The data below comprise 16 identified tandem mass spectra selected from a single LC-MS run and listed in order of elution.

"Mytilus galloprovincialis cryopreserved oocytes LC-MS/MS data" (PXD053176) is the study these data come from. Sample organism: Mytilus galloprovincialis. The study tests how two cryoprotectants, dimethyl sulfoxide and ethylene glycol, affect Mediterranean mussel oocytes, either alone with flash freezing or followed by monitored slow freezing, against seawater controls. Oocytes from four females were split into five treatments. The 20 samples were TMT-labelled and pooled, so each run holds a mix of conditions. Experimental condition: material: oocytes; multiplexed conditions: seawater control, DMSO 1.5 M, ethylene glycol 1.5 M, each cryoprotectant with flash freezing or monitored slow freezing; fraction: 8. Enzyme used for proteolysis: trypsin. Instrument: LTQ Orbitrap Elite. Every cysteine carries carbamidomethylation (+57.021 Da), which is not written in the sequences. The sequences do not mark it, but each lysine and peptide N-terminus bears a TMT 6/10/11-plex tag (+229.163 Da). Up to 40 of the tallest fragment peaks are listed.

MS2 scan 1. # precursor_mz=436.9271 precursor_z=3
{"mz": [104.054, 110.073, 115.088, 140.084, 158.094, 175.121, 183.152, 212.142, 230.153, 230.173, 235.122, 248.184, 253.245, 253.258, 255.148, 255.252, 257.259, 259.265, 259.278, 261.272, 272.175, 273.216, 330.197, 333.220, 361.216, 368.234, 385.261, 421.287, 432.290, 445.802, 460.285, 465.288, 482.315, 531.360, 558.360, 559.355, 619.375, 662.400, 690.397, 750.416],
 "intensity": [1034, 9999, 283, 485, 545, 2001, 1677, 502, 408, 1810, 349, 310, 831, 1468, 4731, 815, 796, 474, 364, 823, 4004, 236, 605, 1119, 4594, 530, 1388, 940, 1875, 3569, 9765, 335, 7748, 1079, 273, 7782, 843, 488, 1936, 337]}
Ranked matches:
1. MVVMHPLPR | high, 90%
Molecular formula: C56[13C]4H102N15[15N]O12S2; Theoretical neutral mass: 1307.7409 Da; Explained intensity: 81%; Species: Mytilus galloprovincialis; Residues whose order the peaks leave open: none
Ions assigned: [(175.121, "y(1) +R"), (272.175, "y(2) +P"), (385.261, "y(3) +L"), (482.315, "y(4) +P"), (619.375, "y(5) +H"), (750.416, "y(6) +M"), (361.216, "b(1) +M"), (460.285, "b(2) +V"), (559.355, "b(3) +V"), (690.397, "b(4) +M"), (158.094, "y(1)-NH3"), (255.148, "y(2)-NH3"), (368.234, "y(3)-NH3"), (465.288, "y(4)-NH3"), (333.220, "a(1)"), (432.290, "a(2)"), (531.360, "a(3)"), (662.400, "a(4)"), (235.122, "internal-HP"), (104.054, "immonium M"), (110.073, "immonium H"), (230.173, "whole tag")]

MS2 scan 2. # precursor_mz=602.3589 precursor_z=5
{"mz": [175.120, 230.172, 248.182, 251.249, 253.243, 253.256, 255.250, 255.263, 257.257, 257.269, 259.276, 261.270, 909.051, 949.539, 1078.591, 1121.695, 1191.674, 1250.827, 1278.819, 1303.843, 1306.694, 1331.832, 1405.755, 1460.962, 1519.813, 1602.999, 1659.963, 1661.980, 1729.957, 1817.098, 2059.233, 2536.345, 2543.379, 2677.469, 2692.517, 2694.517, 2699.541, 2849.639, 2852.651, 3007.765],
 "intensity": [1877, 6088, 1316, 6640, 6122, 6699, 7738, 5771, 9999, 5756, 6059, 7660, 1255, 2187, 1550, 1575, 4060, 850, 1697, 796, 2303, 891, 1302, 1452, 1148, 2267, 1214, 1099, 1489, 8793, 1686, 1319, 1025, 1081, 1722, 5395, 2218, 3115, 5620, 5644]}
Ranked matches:
1. YGKNKPINVDIEMTNAKR | high, 90%
Molecular formula: C122[13C]16H231N31[15N]4O36S; Theoretical neutral mass: 3006.7460 Da; Explained intensity: 32%; Species: Mytilus galloprovincialis; Residues whose order the peaks leave open: Y1-K5, P6-I7, M13-K17
Ions assigned: [(175.120, "y(1) +R"), (949.539, "y(6)"), (1078.591, "y(7) +E"), (1191.674, "y(8) +I"), (1306.694, "y(9) +D"), (1405.755, "y(10) +V"), (1519.813, "y(11) +N"), (1729.957, "y(13) +PI"), (1278.819, "b(5)"), (1602.999, "b(8) +PIN"), (1817.098, "b(10) +VD"), (909.051, "b(10)^2"), (2059.233, "b(12) +IE"), (1250.827, "a(5)"), (3007.765, "precursor"), (230.172, "whole tag")]

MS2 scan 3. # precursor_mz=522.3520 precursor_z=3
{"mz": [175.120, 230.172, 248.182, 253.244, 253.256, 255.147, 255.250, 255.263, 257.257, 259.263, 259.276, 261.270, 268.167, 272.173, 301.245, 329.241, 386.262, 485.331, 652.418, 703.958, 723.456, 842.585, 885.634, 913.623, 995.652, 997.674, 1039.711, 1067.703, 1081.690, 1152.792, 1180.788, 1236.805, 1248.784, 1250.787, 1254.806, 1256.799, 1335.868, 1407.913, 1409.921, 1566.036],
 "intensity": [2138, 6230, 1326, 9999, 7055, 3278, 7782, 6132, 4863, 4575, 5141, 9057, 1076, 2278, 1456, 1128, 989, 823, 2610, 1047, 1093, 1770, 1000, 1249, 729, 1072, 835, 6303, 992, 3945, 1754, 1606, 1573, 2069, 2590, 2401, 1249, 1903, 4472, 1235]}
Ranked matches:
1. VGVKAPGIIPR | very high, 99%
Molecular formula: C67[13C]8H131N17[15N]2O16; Theoretical neutral mass: 1564.0230 Da; Explained intensity: 35%; Species: Mytilus galloprovincialis; Residues whose order the peaks leave open: P6-G7
Ions assigned: [(175.120, "y(1) +R"), (272.173, "y(2) +P"), (652.418, "y(6)"), (723.456, "y(7) +A"), (1236.805, "y(10) +GVK"), (329.241, "b(1) +V"), (386.262, "b(2) +G"), (485.331, "b(3) +V"), (842.585, "b(4) +K"), (913.623, "b(5) +A"), (1067.703, "b(7) +PG"), (1180.788, "b(8) +I"), (255.147, "y(2)-NH3"), (301.245, "a(1)"), (885.634, "a(5)"), (1039.711, "a(7)"), (1152.792, "a(8)"), (268.167, "internal-PGI"), (230.172, "whole tag")]

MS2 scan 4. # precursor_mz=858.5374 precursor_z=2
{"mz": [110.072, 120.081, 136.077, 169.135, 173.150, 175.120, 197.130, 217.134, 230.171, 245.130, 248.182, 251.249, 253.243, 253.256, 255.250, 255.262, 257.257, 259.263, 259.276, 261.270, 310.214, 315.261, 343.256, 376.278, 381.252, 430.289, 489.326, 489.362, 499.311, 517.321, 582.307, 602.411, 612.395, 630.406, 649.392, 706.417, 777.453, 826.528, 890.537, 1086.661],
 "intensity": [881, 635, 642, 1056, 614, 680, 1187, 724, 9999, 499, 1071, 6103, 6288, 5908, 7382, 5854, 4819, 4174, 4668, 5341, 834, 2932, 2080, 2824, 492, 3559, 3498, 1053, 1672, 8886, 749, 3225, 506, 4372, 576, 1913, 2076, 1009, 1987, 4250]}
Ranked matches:
1. ISSIPVLAGCIK | very high, 99%
Molecular formula: C72[13C]8H140N16[15N]2O20S; Theoretical neutral mass: 1715.0421 Da; Explained intensity: 49%; Species: Mytilus galloprovincialis; Residues whose order the peaks leave open: P5-V6
Ions assigned: [(376.278, "y(1) +K"), (489.362, "y(2) +I"), (649.392, "y(3) +C"), (706.417, "y(4) +G"), (777.453, "y(5) +A"), (890.537, "y(6) +L"), (1086.661, "y(8) +PV"), (343.256, "b(1) +I"), (430.289, "b(2) +S"), (517.321, "b(3) +S"), (630.406, "b(4) +I"), (826.528, "b(6) +PV"), (499.311, "b(3)-H2O"), (612.395, "b(4)-H2O"), (315.261, "a(1)"), (489.326, "a(3)"), (602.411, "a(4)"), (310.214, "internal-IPV"), (381.252, "internal-PVLA"), (230.171, "whole tag")]

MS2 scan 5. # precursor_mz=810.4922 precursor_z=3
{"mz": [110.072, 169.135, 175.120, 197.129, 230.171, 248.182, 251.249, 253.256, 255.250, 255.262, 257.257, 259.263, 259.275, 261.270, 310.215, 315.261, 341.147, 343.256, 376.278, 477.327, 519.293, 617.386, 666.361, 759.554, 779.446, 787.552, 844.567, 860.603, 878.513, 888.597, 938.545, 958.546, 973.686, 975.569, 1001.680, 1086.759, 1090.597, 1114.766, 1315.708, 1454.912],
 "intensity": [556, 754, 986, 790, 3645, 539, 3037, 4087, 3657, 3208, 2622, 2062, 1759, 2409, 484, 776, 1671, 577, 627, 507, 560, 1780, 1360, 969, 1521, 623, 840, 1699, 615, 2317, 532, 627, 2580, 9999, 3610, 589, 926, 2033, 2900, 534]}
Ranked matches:
1. SKLTILPQDPVLFSGSLR | very high, 99%
Molecular formula: C106[13C]8H191N25[15N]2O30; Theoretical neutral mass: 2428.4459 Da; Explained intensity: 58%; Species: Mytilus galloprovincialis; Residues whose order the peaks leave open: S1-L3, P7-Q8, S14-L17
Ions assigned: [(175.120, "y(1) +R"), (519.293, "y(5)"), (666.361, "y(6) +F"), (779.446, "y(7) +L"), (878.513, "y(8) +V"), (975.569, "y(9) +P"), (1090.597, "y(10) +D"), (1315.708, "y(12) +PQ"), (787.552, "b(3) +SKL"), (888.597, "b(4) +T"), (1001.680, "b(5) +I"), (1114.766, "b(6) +L"), (1454.912, "b(9) +PQD"), (958.546, "y(9)-NH3"), (759.554, "a(3)"), (860.603, "a(4)"), (973.686, "a(5)"), (169.135, "internal-PV-CO"), (197.129, "internal-PV"), (310.215, "internal-PVL"), (341.147, "internal-PQD"), (230.171, "whole tag")]

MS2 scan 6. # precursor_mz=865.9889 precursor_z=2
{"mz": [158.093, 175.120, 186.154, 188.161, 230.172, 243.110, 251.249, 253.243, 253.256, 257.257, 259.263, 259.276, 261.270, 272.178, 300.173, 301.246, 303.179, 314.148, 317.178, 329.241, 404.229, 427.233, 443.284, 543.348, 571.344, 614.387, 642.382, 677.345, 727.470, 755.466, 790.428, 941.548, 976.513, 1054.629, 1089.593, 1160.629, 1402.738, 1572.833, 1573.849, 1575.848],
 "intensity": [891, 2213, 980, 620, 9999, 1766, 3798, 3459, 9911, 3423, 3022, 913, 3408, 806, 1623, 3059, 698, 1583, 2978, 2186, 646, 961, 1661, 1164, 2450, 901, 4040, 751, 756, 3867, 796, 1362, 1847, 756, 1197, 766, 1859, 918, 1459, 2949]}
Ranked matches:
1. VNQAIWLLCTGAR | very high, 99%
Molecular formula: C74[13C]4H128N21[15N]O20S; Theoretical neutral mass: 1729.9500 Da; Explained intensity: 52%; Species: Mytilus galloprovincialis; Residues whose order the peaks leave open: L8-C9, G11-A12
Ions assigned: [(175.120, "y(1) +R"), (303.179, "y(3) +GA"), (404.229, "y(4) +T"), (677.345, "y(6) +LC"), (790.428, "y(7) +L"), (976.513, "y(8) +W"), (1089.593, "y(9) +I"), (1160.629, "y(10) +A"), (1402.738, "y(12) +NQ"), (329.241, "b(1) +V"), (443.284, "b(2) +N"), (571.344, "b(3) +Q"), (642.382, "b(4) +A"), (755.466, "b(5) +I"), (941.548, "b(6) +W"), (1054.629, "b(7) +L"), (158.093, "y(1)-NH3"), (301.246, "a(1)"), (543.348, "a(3)"), (614.387, "a(4)"), (727.470, "a(5)"), (314.148, "internal-NQA"), (427.233, "internal-NQAI"), (230.172, "whole tag")]

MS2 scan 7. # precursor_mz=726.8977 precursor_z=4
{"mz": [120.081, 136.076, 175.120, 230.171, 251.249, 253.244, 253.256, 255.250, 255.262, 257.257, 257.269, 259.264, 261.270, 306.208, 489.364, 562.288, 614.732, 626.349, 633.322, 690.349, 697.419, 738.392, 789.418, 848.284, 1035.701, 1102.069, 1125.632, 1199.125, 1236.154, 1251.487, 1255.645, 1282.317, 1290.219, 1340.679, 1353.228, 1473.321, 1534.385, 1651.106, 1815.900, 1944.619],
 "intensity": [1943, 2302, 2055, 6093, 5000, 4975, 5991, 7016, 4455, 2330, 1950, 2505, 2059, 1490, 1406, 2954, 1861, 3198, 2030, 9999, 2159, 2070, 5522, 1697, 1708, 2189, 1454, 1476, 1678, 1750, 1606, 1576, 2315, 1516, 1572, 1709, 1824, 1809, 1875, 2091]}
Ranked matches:
1. GM[+15.9949]AGAGVLAGFDKFQELYITWR | high, 90%
Molecular formula: C129[13C]8H208N30[15N]2O35S; Theoretical neutral mass: 2903.5410 Da; Explained intensity: 37%; Species: Mytilus galloprovincialis; Residues whose order the peaks leave open: G1-M2, A3-G4, L8-K13, F14-L17, Y18-W21
Ions assigned: [(175.120, "y(1) +R"), (738.392, "y(5)"), (1255.645, "y(9)"), (1236.154, "y(20)^2"), (562.288, "b(4)"), (633.322, "b(5) +A"), (690.349, "b(6) +G"), (789.418, "b(7) +V"), (626.349, "b(6)-CH4SO"), (120.081, "immonium F"), (136.076, "immonium Y"), (230.171, "whole tag")]

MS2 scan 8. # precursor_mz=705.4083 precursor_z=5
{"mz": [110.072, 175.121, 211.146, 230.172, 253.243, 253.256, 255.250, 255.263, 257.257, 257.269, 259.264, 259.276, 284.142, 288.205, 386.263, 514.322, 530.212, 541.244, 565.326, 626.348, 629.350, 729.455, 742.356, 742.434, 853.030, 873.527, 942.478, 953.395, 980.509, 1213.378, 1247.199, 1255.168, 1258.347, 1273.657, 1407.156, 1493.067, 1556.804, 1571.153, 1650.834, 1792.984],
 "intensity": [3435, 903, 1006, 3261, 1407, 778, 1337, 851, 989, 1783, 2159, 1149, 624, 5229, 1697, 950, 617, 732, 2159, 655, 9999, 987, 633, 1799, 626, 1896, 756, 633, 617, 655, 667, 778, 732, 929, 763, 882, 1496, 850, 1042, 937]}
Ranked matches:
1. GVQDIVSGEGTHFLIPWVQKPIIFDIR | high, 90%
Molecular formula: C160[13C]8H262N38[15N]2O42; Theoretical neutral mass: 3521.9804 Da; Explained intensity: 56%; Species: Mytilus galloprovincialis; Residues whose order the peaks leave open: G1-V2, V6-F13, L14-W17, V18-K20, P21-D25
Ions assigned: [(175.121, "y(1) +R"), (288.205, "y(2) +I"), (873.527, "y(7)"), (729.455, "y(10)^2 +VQK"), (386.263, "b(2) +GV"), (514.322, "b(3) +Q"), (629.350, "b(4) +D"), (742.434, "b(5) +I"), (1556.804, "b(13)"), (211.146, "internal-IP"), (284.142, "internal-PW"), (110.072, "immonium H"), (230.172, "whole tag")]

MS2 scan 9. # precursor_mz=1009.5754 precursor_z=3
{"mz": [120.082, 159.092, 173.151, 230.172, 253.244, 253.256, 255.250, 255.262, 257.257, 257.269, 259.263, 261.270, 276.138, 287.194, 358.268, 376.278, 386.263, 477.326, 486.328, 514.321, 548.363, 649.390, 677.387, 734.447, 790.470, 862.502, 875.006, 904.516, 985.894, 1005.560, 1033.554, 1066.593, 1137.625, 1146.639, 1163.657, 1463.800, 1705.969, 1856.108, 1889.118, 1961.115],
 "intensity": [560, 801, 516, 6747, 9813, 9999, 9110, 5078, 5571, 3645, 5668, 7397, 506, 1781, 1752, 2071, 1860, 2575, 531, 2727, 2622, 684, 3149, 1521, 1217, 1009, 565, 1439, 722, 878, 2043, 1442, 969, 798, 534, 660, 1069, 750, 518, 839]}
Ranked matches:
1. GVQYLNEIKDSAIAGFQWATK | very high, 99%
Molecular formula: C131[13C]12H223N30[15N]3O38; Theoretical neutral mass: 3025.6845 Da; Explained intensity: 41%; Species: Mytilus galloprovincialis; Residues whose order the peaks leave open: K9-S11, A12-I13, G15-F16
Ions assigned: [(376.278, "y(1) +K"), (477.326, "y(2) +T"), (548.363, "y(3) +A"), (734.447, "y(4) +W"), (862.502, "y(5) +Q"), (1066.593, "y(7) +GF"), (1137.625, "y(8) +A"), (287.194, "b(1) +G"), (386.263, "b(2) +V"), (514.321, "b(3) +Q"), (677.387, "b(4) +Y"), (790.470, "b(5) +L"), (904.516, "b(6) +N"), (1033.554, "b(7) +E"), (1146.639, "b(8) +I"), (1705.969, "b(11) +KDS"), (1961.115, "b(14) +AIA"), (358.268, "a(2)"), (486.328, "a(3)"), (649.390, "a(4)"), (1005.560, "a(7)"), (276.138, "internal-AGF"), (120.082, "immonium F"), (159.092, "immonium W"), (230.172, "whole tag")]

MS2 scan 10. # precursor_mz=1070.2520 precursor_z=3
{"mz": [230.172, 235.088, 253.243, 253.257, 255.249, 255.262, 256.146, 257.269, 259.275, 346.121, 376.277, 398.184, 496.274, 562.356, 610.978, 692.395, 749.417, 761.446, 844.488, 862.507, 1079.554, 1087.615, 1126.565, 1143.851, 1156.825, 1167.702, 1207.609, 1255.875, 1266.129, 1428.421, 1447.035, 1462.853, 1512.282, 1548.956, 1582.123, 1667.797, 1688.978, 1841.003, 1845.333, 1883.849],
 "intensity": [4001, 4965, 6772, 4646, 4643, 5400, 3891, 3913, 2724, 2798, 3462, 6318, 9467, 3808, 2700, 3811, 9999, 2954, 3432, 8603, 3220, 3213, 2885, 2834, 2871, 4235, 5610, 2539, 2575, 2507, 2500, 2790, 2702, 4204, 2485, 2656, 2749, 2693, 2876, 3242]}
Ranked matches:
1. HEPVGICGQIIPWNFPLLM[+15.9949]QAWK | high, 90%
Molecular formula: C145[13C]8H232N34[15N]2O35S2; Theoretical neutral mass: 3207.7131 Da; Explained intensity: 42%; Species: Mytilus galloprovincialis; Residues whose order the peaks leave open: H1-E2, P3-V4, C7-G8, I10-M19, Q20-A21
Ions assigned: [(376.277, "y(1) +K"), (562.356, "y(2) +W"), (761.446, "y(4) +QA"), (496.274, "b(2) +HE"), (692.395, "b(4) +PV"), (749.417, "b(5) +G"), (862.507, "b(6) +I"), (1079.554, "b(8) +CG"), (1207.609, "b(9) +Q"), (844.488, "b(6)-H2O"), (346.121, "internal-CGQ"), (398.184, "internal-PWN"), (230.172, "whole tag")]

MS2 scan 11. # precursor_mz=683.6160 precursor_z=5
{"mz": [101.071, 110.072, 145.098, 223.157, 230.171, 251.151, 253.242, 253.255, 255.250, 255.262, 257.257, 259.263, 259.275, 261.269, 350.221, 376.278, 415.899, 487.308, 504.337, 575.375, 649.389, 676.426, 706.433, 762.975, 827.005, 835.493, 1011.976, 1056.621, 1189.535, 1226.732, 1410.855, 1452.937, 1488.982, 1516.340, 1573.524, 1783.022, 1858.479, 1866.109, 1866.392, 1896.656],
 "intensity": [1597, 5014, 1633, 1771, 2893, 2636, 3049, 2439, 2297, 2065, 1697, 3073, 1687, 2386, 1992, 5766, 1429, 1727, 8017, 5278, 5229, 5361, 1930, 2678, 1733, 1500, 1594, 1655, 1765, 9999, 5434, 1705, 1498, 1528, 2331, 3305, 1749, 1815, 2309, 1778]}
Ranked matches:
1. KWLPAGDALLQMIVIHLPSPVTAQK | high, 90%
Molecular formula: C151[13C]12H268N35[15N]3O38S; Theoretical neutral mass: 3413.0241 Da; Explained intensity: 60%; Species: Mytilus galloprovincialis; Residues whose order the peaks leave open: K1-D7, L10-M12, I13-L17, P18-V21
Ions assigned: [(376.278, "y(1) +K"), (504.337, "y(2) +Q"), (575.375, "y(3) +A"), (676.426, "y(4) +T"), (1056.621, "y(8)"), (706.433, "y(17)^3"), (1226.732, "b(7)"), (649.389, "b(8)^2 +A"), (1410.855, "b(9) +L"), (1783.022, "b(12) +LQM"), (487.308, "y(2)-NH3"), (223.157, "internal-IH-CO"), (251.151, "internal-IH"), (350.221, "internal-VIH"), (101.071, "immonium Q"), (110.072, "immonium H"), (230.171, "whole tag")]

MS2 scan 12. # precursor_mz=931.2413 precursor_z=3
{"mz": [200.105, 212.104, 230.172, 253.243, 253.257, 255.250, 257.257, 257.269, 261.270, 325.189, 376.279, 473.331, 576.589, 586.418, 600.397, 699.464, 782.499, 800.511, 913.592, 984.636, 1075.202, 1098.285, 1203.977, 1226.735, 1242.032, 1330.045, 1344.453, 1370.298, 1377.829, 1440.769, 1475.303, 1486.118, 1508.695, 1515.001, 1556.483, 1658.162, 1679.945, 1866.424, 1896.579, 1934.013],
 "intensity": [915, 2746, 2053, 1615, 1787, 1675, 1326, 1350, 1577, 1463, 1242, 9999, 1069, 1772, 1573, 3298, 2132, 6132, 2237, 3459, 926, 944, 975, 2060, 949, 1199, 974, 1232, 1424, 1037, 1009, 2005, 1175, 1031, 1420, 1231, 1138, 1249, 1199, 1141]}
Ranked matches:
1. LLGSVTIAQGGVLPNIQAMLLPK | high, 90%
Molecular formula: C122[13C]8H225N29[15N]2O33S; Theoretical neutral mass: 2790.6811 Da; Explained intensity: 56%; Species: Mytilus galloprovincialis; Residues whose order the peaks leave open: L1-S4, Q9-G11, V12-L20
Ions assigned: [(376.279, "y(1) +K"), (473.331, "y(2) +P"), (586.418, "y(3) +L"), (600.397, "b(4)"), (699.464, "b(5) +V"), (800.511, "b(6) +T"), (913.592, "b(7) +I"), (984.636, "b(8) +A"), (1226.735, "b(11) +QGG"), (782.499, "b(6)-H2O"), (200.105, "internal-AQ"), (212.104, "internal-PN"), (325.189, "internal-LPN"), (230.172, "whole tag")]

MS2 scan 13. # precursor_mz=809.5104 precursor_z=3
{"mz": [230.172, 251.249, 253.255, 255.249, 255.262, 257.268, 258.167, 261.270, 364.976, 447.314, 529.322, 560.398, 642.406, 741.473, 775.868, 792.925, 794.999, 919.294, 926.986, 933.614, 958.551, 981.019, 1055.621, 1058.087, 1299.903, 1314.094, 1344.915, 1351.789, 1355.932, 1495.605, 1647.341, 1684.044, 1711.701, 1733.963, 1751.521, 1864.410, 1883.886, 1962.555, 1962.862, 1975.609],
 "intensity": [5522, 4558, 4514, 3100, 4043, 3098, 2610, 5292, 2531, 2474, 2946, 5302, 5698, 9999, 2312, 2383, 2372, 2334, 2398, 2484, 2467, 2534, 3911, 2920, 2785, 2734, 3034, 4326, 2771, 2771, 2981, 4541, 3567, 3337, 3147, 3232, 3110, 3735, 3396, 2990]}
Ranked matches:
1. LDAIVIGSGIGGLSTAVLLAK | high, 90%
Molecular formula: C105[13C]8H198N24[15N]2O31; Theoretical neutral mass: 2425.4925 Da; Explained intensity: 26%; Residues whose order the peaks leave open: L1-A3, I6-G9, I10-L18, A20-K21
Ions assigned: [(447.314, "y(2) +AK"), (560.398, "y(3) +L"), (529.322, "b(3) +LDA"), (642.406, "b(4) +I"), (741.473, "b(5) +V"), (1055.621, "b(9)"), (230.172, "whole tag")]

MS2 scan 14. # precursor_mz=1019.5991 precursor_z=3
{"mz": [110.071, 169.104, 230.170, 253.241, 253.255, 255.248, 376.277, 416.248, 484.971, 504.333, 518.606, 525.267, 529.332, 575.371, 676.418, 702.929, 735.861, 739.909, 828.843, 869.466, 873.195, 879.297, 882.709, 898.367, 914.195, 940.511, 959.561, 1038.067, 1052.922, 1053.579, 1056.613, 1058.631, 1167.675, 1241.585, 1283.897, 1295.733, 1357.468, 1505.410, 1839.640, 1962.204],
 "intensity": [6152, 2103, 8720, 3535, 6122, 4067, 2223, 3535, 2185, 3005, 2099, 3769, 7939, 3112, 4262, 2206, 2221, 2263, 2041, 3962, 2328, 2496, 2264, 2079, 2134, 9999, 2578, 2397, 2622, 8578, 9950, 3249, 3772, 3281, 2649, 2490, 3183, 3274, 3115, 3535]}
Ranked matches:
1. WLPAGDALLQMIVIHLPSPVTAQK | high, 90%
Molecular formula: C137[13C]8H236N32[15N]2O35S; Theoretical neutral mass: 3055.7662 Da; Explained intensity: 51%; Species: Mytilus galloprovincialis; Residues whose order the peaks leave open: P3-D6, L9-L16, S18-V20
Ions assigned: [(376.277, "y(1) +K"), (504.333, "y(2) +Q"), (575.371, "y(3) +A"), (676.418, "y(4) +T"), (959.561, "y(7) +SPV"), (1056.613, "y(8) +P"), (416.248, "b(1) +W"), (529.332, "b(2) +L"), (869.466, "b(6)"), (940.511, "b(7) +A"), (1053.579, "b(8) +L"), (525.267, "internal-PAGDAL"), (110.071, "immonium H"), (230.170, "whole tag")]

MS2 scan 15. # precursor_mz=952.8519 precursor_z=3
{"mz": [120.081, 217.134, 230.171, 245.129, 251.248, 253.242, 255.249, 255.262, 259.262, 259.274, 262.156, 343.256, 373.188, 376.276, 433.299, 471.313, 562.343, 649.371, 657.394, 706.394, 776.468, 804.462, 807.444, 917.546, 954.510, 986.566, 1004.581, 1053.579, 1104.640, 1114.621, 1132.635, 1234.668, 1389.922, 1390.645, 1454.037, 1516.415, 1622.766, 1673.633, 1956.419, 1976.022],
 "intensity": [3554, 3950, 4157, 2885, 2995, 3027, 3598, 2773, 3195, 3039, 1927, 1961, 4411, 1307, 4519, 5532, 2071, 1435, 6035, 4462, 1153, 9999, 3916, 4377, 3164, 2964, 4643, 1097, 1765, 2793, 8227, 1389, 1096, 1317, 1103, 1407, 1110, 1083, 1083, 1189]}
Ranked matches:
1. IQWFLSQPFQVAEVFTGSEGK | very high, 99%
Molecular formula: C129[13C]8H204N28[15N]2O36; Theoretical neutral mass: 2855.5264 Da; Explained intensity: 74%; Residues whose order the peaks leave open: P8-E13
Ions assigned: [(376.276, "y(1) +K"), (433.299, "y(2) +G"), (562.343, "y(3) +E"), (649.371, "y(4) +S"), (706.394, "y(5) +G"), (807.444, "y(6) +T"), (954.510, "y(7) +F"), (1053.579, "y(8) +V"), (343.256, "b(1) +I"), (471.313, "b(2) +Q"), (657.394, "b(3) +W"), (804.462, "b(4) +F"), (917.546, "b(5) +L"), (1004.581, "b(6) +S"), (1132.635, "b(7) +Q"), (986.566, "b(6)-H2O"), (1114.621, "b(7)-H2O"), (776.468, "a(4)"), (1104.640, "a(7)"), (217.134, "internal-PF-CO"), (245.129, "internal-PF"), (373.188, "internal-QPF"), (120.081, "immonium F"), (230.171, "whole tag")]

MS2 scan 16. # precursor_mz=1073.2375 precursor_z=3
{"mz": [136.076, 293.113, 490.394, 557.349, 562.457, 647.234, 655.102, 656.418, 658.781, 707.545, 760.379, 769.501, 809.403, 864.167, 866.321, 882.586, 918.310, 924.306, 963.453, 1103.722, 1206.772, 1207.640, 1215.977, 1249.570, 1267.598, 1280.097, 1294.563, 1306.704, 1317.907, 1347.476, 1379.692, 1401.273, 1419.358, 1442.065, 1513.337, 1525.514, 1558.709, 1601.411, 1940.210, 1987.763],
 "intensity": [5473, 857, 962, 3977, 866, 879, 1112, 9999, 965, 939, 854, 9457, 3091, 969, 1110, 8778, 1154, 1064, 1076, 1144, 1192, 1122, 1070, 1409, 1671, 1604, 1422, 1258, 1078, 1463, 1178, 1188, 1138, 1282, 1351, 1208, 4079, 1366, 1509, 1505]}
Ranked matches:
1. DLVVLLYETSLLASGFSLEEPQSHANR | high, 90%
Molecular formula: C141[13C]4H230N35[15N]O46; Theoretical neutral mass: 3216.6869 Da; Explained intensity: 57%; Residues whose order the peaks leave open: D1-V3, Y7-A13, S14-F16, S17-E20, P21-R27
Ions assigned: [(809.403, "y(7)"), (1267.598, "y(11)"), (1558.709, "y(14) +SGF"), (557.349, "b(3) +DLV"), (656.418, "b(4) +V"), (769.501, "b(5) +L"), (882.586, "b(6) +L"), (293.113, "internal-YE"), (136.076, "immonium Y")]